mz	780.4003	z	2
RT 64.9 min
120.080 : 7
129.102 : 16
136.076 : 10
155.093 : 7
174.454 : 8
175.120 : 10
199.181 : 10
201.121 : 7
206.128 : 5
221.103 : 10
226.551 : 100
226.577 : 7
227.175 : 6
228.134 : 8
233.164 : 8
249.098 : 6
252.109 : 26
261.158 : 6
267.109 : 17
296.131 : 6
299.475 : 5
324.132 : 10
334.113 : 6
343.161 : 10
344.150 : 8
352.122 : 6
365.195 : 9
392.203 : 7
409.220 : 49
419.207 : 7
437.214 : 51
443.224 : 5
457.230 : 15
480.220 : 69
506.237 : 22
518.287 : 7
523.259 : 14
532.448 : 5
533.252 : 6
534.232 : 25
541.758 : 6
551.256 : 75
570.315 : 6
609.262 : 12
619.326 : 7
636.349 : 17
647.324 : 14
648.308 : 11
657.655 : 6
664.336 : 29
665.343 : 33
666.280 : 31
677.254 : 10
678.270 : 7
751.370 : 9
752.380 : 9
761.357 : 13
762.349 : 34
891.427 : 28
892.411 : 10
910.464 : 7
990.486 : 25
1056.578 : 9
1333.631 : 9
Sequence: LLDDIVGNSDTIER
Match probability: 0.90
Formula: C65H110N18O26
Calculated mass: 1558.7839 Da
Precursor mass error: +1.4 ppm
Explained intensity: 17%
Protein: Replication factor C subunit 4 (FOMPIDRAFT_1029784, S8EA76)
Precursor neutral mass: 1558.786 Da
Order taken from the database: G7-D10, T11-E13
Ions assigned:
y1	175.120
a2	199.181
b2	227.175
y8-H2O++	437.214
b4	457.230
y4	518.287
b5	570.315
y8	891.427
b9-NH3	910.464
y9	990.486
y12	1333.631

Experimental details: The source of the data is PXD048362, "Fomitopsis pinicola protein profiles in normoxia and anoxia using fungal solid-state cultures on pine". The material is from Fomitopsis pinicola. Proteolysis was carried out with trypsin. Note that the instrument was Orbitrap Exploris 480.